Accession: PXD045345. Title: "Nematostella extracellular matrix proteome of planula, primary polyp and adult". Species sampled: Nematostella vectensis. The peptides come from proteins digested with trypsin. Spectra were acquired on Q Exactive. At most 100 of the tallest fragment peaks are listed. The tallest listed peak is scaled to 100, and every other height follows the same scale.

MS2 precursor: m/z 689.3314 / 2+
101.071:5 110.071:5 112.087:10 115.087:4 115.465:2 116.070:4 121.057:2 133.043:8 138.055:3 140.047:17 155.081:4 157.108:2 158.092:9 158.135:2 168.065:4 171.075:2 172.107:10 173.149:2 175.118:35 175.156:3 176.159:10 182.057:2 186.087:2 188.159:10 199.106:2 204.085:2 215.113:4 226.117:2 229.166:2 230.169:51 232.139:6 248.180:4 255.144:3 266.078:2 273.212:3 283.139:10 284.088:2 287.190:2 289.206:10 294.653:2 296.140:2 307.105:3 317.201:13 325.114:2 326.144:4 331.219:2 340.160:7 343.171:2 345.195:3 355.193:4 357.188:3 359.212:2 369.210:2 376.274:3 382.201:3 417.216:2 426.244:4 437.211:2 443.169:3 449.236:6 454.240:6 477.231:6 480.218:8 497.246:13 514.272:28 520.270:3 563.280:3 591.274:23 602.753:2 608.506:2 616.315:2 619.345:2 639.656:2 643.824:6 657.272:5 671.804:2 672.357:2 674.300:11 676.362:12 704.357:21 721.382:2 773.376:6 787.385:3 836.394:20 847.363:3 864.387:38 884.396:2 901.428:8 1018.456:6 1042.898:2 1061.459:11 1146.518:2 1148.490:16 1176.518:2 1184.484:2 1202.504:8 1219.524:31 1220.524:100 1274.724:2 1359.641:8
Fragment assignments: 175.118 y1, 232.139 y2, 417.216 y4, 514.272 y5, 674.300 y6, 787.385 y7, 901.428 y8, 1061.459 y9, 317.201 b1, 477.231 b2, 591.274 b3, 704.357 b4, 864.387 b5, 1018.456 b7, 1146.518 b8, 157.108 y1-H2O, 158.092 y1-NH3, 215.113 y2-NH3, 343.171 y3-NH3, 497.246 y5-NH3, 657.272 y6-NH3, 884.396 y8-NH3, 847.363 b5-NH3, 289.206 a1, 449.236 a2, 563.280 a3, 676.362 a4, 836.394 a5, 283.139 int(PGQ), 340.160 int(PGQG), 443.169 int(C[Carbamidomethyl]PGQ), 101.071 imm Q, 112.087 imm R-NH3, 133.043 imm C(cam), 230.169 whole tag
Sequence: [TMT6plex]-SC[Carbamidomethyl]NLC[Carbamidomethyl]PGQGR
Confidence: 99%
PTMs: a TMT 6/10/11-plex tag on the N-terminus, carbamidomethylation on C2 and carbamidomethylation on C5
Calculated mass: 1376.6492 Da
Precursor error: -0.7 ppm
Intensity explained: 52%
Backbone bonds with an ion: 9 of 9
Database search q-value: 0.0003
Taxon: Nematostella vectensis
Measured neutral mass: 1376.648 Da